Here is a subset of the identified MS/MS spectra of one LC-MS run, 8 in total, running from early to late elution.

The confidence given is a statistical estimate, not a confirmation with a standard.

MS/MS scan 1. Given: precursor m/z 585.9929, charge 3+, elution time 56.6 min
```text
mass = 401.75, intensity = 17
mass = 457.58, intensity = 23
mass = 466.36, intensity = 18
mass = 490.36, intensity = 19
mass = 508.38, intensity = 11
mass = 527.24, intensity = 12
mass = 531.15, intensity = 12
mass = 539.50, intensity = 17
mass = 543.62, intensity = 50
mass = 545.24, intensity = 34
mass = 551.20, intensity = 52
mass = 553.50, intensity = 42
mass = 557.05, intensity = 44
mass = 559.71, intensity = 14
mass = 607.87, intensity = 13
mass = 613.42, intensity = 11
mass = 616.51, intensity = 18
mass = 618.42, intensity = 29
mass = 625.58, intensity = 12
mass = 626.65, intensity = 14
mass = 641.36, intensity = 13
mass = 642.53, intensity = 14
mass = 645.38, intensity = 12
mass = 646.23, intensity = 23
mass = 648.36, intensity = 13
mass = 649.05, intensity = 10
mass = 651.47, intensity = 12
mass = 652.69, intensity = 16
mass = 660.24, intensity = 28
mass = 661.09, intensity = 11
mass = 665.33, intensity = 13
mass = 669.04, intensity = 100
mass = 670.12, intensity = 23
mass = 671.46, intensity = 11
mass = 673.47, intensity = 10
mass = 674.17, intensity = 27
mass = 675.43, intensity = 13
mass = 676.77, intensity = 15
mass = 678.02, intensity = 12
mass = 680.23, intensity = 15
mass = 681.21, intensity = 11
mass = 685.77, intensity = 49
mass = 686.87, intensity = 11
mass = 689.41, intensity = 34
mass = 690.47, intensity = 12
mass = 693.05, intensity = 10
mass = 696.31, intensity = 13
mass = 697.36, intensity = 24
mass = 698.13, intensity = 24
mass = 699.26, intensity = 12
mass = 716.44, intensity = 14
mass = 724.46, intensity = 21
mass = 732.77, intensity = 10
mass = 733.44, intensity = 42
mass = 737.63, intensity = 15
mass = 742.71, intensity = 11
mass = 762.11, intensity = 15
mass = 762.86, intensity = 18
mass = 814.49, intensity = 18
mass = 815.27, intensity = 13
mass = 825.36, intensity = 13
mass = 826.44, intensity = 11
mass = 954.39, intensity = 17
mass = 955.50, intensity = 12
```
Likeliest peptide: GAYKYLEELAKKKQS (99%)
Calculated monoisotopic mass: 1754.9567 Da
Cleavages seen: 11 of 14
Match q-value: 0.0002
Annotation: 669.04 y11++; 551.20 b14+++; 543.62 y13+++; 689.41 y6; 618.42 y5; 698.13 b12++; 490.36 y4; 466.36 y8++; 814.49 y13++; 401.75 y7++; 954.39 b8; 762.11 b13++; 696.31 b6; 825.36 b7; 690.47 y6 iso1; 955.50 b8 iso1; 531.15 y9++

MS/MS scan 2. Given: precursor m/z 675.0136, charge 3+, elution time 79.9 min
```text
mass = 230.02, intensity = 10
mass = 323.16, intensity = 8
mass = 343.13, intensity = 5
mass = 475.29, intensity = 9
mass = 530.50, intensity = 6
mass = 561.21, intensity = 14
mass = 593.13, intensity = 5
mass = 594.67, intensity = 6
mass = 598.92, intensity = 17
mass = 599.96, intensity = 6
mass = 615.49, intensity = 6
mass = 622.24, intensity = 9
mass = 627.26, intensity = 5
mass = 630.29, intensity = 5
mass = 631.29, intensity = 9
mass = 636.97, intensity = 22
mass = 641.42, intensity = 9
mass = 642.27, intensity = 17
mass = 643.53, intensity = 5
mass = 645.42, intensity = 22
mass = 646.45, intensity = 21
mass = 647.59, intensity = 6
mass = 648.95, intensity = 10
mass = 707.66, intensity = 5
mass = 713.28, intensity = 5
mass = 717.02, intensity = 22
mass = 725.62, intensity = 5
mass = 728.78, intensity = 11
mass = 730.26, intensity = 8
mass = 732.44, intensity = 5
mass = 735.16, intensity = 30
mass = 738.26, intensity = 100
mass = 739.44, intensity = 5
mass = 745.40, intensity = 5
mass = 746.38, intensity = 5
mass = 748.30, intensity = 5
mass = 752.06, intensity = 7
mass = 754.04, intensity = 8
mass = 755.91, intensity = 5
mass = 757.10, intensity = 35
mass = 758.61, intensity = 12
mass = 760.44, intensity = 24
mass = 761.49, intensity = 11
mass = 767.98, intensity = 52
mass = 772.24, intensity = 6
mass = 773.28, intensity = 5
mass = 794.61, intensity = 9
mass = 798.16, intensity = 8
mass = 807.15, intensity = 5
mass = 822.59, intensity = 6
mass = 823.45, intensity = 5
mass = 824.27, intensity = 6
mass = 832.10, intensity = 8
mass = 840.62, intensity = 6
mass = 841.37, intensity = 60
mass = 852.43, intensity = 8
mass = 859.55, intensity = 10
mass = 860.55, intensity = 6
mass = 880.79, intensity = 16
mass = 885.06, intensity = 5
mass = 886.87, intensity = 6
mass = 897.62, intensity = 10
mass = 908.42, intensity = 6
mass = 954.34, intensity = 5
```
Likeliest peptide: DNLFGC[Carbamidomethyl]KESLVDGIKRAT (99%)
Calculated monoisotopic mass: 2022.0204 Da
Cleavages seen: 8 of 17
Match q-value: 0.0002
From protein: Adenosylhomocysteinase (pi047, O13639)
Annotation: 841.37 y15++; 760.44 y7; 636.97 y17+++; 645.42 y6; 598.92 y16+++; 561.21 y15+++; 758.61 y14-H2O++; 761.49 y7 iso1; 230.02 b2; 897.62 y16++; 859.55 y8; 475.29 y4; 832.10 y15-H2O++; 323.16 y6++; 530.50 y10++; 860.55 y8 iso1; 343.13 b3

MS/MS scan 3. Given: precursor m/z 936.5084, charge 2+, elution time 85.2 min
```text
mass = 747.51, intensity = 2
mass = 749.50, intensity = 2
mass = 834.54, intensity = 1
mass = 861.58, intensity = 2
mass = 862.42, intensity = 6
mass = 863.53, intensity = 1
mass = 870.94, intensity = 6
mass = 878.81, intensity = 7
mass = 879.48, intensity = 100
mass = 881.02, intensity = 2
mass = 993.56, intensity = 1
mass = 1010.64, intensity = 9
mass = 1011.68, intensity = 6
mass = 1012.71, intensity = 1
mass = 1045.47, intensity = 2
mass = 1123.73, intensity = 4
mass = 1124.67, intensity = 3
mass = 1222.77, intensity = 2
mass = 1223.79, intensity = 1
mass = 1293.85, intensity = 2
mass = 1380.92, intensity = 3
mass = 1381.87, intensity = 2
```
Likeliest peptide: DGYRSAVLPANLLQAQR (90%)
Calculated monoisotopic mass: 1871.0013 Da
Cleavages seen: 5 of 16
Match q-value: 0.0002
From protein: 6-phosphogluconate dehydrogenase, decarboxylating (SPBC660.16, P78812)
Annotation: 879.48 y16++; 1010.64 y9; 862.42 b8; 1011.68 y9 iso1; 1123.73 y10; 1380.92 y13; 1124.67 y10 iso1; 1222.77 y11; 1381.87 y13 iso1; 863.53 b8 iso1; 1223.79 y11 iso1

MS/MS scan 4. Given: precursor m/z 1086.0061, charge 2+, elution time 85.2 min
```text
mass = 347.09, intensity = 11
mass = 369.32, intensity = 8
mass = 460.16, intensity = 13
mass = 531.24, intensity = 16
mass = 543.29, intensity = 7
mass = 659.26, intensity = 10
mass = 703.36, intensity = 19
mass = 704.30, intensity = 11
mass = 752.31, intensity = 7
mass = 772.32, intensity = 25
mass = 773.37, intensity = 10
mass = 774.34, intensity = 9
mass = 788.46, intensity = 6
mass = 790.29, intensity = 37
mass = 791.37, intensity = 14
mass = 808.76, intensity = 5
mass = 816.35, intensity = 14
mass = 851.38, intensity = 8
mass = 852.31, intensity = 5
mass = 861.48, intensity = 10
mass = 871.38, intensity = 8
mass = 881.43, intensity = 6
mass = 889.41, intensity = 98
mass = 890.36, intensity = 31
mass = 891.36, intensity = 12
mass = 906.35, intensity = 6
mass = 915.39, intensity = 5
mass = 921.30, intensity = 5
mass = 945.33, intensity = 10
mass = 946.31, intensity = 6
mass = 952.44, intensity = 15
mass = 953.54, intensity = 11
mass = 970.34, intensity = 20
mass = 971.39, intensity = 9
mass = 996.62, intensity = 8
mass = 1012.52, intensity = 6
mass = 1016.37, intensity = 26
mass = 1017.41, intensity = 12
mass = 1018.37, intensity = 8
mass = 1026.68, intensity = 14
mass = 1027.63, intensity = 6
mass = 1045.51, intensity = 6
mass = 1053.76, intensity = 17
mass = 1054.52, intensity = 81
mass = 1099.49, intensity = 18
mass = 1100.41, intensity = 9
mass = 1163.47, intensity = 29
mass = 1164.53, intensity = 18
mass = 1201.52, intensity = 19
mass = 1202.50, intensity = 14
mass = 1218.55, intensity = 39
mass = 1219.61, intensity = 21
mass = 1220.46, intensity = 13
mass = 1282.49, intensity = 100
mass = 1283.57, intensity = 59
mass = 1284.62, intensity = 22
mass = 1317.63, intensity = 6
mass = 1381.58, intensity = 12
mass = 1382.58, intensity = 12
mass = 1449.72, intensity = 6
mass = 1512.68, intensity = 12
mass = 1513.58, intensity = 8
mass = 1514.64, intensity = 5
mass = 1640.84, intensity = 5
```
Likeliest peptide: DAC[Carbamidomethyl]IAKMVPSKPM[Oxidation]C[Carbamidomethyl]VEAFT (90%)
Calculated monoisotopic mass: 2169.9931 Da
Cleavages seen: 7 of 18
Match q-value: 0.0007
Annotation: 1282.49 y11; 889.41 b8; 1283.57 y11 iso1; 790.29 b7; 890.36 b8 iso1; 772.32 b7-H2O; 970.34 y8; 1201.52 b11; 531.24 b5; 1202.50 b11 iso1; 791.37 b7 iso1; 460.16 b4; 1512.68 y13; 1381.58 y12; 1382.58 y12 iso1; 347.09 b3; 659.26 b6; 971.39 y8 iso1; 1513.58 y13 iso1; 871.38 b8-H2O; 1045.51 a10; 1640.84 y14

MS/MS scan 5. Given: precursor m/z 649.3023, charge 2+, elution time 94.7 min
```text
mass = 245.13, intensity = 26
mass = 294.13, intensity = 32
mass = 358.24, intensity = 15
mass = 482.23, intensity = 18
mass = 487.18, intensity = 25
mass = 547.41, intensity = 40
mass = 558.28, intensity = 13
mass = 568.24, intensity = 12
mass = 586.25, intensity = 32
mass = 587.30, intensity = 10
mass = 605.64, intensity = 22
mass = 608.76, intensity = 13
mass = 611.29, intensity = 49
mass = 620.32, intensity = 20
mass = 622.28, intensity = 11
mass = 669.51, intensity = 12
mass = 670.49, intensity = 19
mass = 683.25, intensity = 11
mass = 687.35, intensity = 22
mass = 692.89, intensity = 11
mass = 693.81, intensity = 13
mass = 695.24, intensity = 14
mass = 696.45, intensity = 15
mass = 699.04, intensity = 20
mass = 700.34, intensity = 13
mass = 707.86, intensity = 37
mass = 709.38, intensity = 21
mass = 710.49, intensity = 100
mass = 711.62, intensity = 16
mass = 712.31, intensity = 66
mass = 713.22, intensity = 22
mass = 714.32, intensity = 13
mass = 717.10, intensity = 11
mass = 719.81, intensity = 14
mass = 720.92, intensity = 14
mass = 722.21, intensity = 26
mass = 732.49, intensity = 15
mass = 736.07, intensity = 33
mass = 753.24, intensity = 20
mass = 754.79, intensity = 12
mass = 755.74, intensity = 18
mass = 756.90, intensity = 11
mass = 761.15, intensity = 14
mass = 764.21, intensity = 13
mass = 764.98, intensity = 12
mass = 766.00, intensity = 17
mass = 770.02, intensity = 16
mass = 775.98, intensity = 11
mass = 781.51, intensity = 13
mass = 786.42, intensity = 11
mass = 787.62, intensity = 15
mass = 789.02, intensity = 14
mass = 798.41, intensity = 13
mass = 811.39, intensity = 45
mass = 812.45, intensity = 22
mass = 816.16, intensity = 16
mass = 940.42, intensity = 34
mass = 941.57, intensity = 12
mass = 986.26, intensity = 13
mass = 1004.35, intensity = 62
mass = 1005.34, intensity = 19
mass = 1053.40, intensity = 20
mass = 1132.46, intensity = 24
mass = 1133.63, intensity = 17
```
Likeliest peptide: DELEVTEGMKF (99%)
Calculated monoisotopic mass: 1296.5908 Da
Cleavages seen: 8 of 10
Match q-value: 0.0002
From protein: Heat shock protein 60, mitochondrial (hsp60, Q09864)
Annotation: 712.31 y6; 1004.35 b9; 611.29 y5; 811.39 y7; 940.42 y8; 294.13 y2; 586.25 b5; 245.13 b2; 487.18 b4; 1132.46 b10; 687.35 b6; 713.22 y6 iso1; 812.45 y7 iso1; 1053.40 y9; 1005.34 b9 iso1; 482.23 y4; 1133.63 b10 iso1; 358.24 b3; 695.24 y6-NH3; 798.41 b7-H2O; 941.57 y8 iso1; 568.24 b5-H2O; 587.30 b5 iso1

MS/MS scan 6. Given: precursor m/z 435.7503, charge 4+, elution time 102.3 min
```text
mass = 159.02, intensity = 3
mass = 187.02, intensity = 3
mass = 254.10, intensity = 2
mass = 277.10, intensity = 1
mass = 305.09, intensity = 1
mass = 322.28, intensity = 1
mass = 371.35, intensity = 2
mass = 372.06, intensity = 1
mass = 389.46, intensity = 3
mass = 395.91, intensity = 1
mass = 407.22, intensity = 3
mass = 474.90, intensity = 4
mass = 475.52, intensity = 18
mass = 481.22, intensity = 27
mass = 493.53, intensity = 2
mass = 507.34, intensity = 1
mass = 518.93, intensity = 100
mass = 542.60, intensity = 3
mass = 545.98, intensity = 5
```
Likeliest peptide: DALQQAKEDLARLLR (95%)
Calculated monoisotopic mass: 1738.9690 Da
Cleavages seen: 4 of 14
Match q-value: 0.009
From protein: Keratin, type II cytoskeletal 1 (KRT1, P04264)
Annotation: 518.93 y13+++; 481.22 y12+++; 159.02 a2; 542.60 y14+++; 187.02 b2; 371.35 y6++

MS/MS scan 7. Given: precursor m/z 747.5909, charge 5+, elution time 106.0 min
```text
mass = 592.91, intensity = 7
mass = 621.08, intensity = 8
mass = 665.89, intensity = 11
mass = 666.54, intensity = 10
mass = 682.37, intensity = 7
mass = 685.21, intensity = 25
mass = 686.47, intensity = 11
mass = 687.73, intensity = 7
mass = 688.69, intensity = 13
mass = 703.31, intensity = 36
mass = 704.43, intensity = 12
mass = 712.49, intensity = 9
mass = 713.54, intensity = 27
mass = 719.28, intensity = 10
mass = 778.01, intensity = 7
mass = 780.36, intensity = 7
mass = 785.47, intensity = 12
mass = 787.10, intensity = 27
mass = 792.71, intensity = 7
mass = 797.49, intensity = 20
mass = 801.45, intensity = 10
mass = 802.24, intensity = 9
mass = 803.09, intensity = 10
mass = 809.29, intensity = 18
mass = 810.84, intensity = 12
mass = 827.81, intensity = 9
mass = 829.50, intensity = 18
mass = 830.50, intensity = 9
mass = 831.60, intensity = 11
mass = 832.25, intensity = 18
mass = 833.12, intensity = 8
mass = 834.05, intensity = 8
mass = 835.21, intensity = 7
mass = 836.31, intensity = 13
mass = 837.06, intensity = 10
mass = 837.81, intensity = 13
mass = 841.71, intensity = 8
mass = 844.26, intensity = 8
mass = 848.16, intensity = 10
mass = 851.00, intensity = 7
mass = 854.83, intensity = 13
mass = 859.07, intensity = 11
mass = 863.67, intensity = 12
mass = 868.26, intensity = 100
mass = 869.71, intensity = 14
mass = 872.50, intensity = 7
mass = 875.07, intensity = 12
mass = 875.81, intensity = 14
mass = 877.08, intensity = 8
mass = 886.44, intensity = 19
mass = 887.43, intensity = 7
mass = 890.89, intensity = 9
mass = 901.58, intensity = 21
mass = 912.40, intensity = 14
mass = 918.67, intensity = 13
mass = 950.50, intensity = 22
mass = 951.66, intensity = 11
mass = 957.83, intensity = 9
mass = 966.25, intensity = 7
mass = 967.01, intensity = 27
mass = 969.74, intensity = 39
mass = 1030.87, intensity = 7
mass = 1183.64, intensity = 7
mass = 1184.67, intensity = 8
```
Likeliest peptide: DRKSGEGVGPQEYTGIKMEVLEFPEAARKALQSI (90%)
Calculated monoisotopic mass: 3732.9145 Da
Cleavages seen: 4 of 33
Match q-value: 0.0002
From protein: Putative leucine--tRNA ligase, cytoplasmic (lrs1, Q10490)
Annotation: 797.49 y7-H2O; 886.44 b9 or y8; 829.50 b8; 830.50 b8 iso1; 621.08 b12++; 1183.64 y11; 1030.87 y18++

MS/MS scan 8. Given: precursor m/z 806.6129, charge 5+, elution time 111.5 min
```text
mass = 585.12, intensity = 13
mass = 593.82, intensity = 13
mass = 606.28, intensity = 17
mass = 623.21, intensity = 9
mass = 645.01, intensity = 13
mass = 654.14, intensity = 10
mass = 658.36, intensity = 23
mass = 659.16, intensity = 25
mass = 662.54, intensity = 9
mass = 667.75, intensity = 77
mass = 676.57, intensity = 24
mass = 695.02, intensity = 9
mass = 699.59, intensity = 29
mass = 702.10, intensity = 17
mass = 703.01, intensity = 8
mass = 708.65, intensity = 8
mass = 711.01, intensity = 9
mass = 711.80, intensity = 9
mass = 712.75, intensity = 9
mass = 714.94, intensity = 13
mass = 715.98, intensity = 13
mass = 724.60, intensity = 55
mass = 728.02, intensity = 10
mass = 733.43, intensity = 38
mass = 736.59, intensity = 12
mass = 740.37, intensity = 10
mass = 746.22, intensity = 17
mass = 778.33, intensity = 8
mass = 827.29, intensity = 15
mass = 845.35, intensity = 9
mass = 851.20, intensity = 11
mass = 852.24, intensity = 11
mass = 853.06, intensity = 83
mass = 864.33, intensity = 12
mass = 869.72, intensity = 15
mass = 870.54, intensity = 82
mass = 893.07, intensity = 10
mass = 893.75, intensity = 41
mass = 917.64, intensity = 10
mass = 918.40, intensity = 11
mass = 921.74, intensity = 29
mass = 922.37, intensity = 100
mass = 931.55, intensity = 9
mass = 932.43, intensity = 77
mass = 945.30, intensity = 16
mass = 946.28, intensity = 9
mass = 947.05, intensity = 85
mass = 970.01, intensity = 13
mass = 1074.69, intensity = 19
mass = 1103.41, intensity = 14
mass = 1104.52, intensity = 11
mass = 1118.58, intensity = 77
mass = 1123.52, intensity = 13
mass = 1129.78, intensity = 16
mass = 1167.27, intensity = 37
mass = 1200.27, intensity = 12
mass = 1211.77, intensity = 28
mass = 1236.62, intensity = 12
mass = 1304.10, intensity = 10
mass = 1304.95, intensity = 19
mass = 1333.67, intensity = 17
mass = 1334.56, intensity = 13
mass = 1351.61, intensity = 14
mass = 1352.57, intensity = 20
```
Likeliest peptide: DMVNYTTGKILWGEPGTNSQHSFFQLIHQGTKLIPA (90%)
Calculated monoisotopic mass: 4028.0255 Da
Cleavages seen: 8 of 35
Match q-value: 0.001
From protein: Glucose-6-phosphate isomerase (pgi1, P78917)
Annotation: 932.43 b17++; 733.43 y13++; 699.59 y7; 1123.52 b10; 1236.62 b11; 740.37 b13++; 1304.10 y24++; 623.21 b5

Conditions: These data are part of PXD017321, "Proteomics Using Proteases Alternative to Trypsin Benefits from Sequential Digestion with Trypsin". The sample under study is from Schizosaccharomyces pombe OY26. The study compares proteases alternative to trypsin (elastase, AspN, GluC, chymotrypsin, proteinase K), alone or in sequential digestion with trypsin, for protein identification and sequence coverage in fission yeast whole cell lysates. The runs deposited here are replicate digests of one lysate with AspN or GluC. Experimental condition: strain: oy26; material: whole cell lysate; extract: in-gel digest with AspN. Proteins were cut into peptides with Asp-N. Acquisition details: instrument LTQ Orbitrap Elite, fragmentation CID. Fragment tolerance: 0.5 m/z.